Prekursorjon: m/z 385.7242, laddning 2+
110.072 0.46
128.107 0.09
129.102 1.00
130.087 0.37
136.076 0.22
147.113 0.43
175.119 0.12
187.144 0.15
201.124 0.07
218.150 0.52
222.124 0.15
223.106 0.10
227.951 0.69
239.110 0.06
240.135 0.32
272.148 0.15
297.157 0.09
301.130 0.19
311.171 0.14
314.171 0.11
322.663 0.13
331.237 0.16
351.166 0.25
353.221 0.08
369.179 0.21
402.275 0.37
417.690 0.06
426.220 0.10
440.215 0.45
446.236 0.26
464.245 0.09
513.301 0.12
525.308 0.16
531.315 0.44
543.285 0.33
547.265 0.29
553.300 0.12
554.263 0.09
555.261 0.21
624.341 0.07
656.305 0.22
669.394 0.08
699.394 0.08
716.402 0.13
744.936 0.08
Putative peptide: [Gln->pyro-Glu]-QKEALAK [firm]
Molecular formula: C34H59N9O11
Precursor error: +0.6 ppm
Precursor neutral mass: 769.434 Da
Marked peaks:
110.072 0.46 = ?
128.107 0.09 = ?
129.102 1.00 = y1-H2O
130.087 0.37 = y1-NH3
136.076 0.22 = ?
147.113 0.43 = y1
175.119 0.12 = ?
187.144 0.15 = ?
201.124 0.07 = y2-NH3
218.150 0.52 = y2
222.124 0.15 = b2-H2O
223.106 0.10 = b2-NH3
227.951 0.69 = ?
239.110 0.06 = ?
240.135 0.32 = b2
272.148 0.15 = ?
297.157 0.09 = ?
301.130 0.19 = ?
311.171 0.14 = ?
314.171 0.11 = int. EAL
322.663 0.13 = ?
331.237 0.16 = y3
351.166 0.25 = b3-H2O
353.221 0.08 = ?
369.179 0.21 = b3
402.275 0.37 = y4
417.690 0.06 = ?
426.220 0.10 = ?
440.215 0.45 = b4
446.236 0.26 = ?
464.245 0.09 = ?
513.301 0.12 = y5-H2O
525.308 0.16 = a5
531.315 0.44 = y5
543.285 0.33 = ?
547.265 0.29 = ?
553.300 0.12 = b5
554.263 0.09 = ?
555.261 0.21 = ?
624.341 0.07 = b6
656.305 0.22 = ?
669.394 0.08 = ?
699.394 0.08 = ?
716.402 0.13 = ?
744.936 0.08 = ?

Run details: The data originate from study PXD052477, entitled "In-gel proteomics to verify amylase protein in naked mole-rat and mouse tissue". Species listed for the study: Mus musculus and Heterocephalus glaber. Sample details: extract: in-gel tryptic digest. The digesting enzyme was trypsin. Run on Orbitrap Exploris 480, fragmented with HCD.